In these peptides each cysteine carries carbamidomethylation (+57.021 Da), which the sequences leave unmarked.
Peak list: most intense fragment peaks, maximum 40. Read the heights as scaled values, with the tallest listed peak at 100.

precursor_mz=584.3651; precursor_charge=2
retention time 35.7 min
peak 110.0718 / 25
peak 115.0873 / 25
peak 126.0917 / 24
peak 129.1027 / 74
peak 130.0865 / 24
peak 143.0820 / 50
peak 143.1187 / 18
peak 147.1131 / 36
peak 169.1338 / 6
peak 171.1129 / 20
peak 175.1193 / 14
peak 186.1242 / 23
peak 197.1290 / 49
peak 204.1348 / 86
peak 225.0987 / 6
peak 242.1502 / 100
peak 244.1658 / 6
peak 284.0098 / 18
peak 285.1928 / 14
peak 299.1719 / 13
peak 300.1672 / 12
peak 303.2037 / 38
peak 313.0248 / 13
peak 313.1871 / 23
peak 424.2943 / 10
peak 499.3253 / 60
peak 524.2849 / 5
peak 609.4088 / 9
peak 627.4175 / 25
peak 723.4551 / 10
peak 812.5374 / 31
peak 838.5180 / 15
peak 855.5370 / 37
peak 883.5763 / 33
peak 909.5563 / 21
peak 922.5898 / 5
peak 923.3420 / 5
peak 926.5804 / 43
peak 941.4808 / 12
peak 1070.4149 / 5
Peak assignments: 147.1131 y1 +K, 204.1348 y2 +G, 303.2037 y3 +V, 499.3253 y5 +PV, 627.4175 y6 +K, 855.5370 y8 +GK(+43.01), 926.5804 y9 +A, 143.0820 b2 +AA, 242.1502 b3 +V, 313.1871 b4 +A, 129.1027 y1-H2O, 130.0865 y1-NH3, 186.1242 y2-H2O, 285.1928 y3-H2O, 838.5180 y8-NH3, 909.5563 y9-NH3, 524.2849 b6-NH3, 115.0873 a2, 143.1187 int(AV-CO), 169.1338 int(PV-CO), 171.1129 int(AV), 197.1290 int(PV), 299.1719 int(AVAG), 300.1672 int(AGK(+43.01)), 424.2943 int(KPVV)
Assignment: AAVAGK(+43.01)KPVVGK (99%)
Calculated mass: 1166.7135 Da; Protein: Large ribosomal subunit protein uL4 (RPL4, P36578); Residues: 369-380; Residues whose order the peaks leave open: G5-K6, P8-V9

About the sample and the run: Organism(s): Homo sapiens. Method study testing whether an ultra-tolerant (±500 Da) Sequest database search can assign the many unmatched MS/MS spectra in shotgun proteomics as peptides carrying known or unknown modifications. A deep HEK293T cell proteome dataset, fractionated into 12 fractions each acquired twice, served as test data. Sample conditions: strain: HEK293T; material: cells; method: Q Exactive, data-dependent MS/MS. Protease for the digest: trypsin. Fragmentation | HCD.